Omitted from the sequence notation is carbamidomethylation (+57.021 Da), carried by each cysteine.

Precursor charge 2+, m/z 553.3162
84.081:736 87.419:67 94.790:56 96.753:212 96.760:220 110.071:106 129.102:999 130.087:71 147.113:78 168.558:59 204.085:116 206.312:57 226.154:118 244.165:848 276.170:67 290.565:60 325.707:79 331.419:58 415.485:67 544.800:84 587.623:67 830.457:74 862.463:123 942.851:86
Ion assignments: 84.081 is K-NH3 immonium, 129.102 is y1-H2O, 130.087 is y1-NH3, 147.113 is y1, 226.154 is y2-H2O, 244.165 is y2, 276.170 is b2, 544.800 is precursor-NH3++, 830.457 is y7, 862.463 is b7
Potential peptides: {"KFKEETVPK": "90%"}
Mods: none | Molecular formula: C51H84N12O15 | Share of listed intensity explained: 71% | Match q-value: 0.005 | Residues the ladder does not order: K1-F2, K3-V7

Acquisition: The analysed material came from Trichoplax sp. H2. Digestion of the proteins employed trypsin. Instrument: Q Exactive (fragmentation by HCD).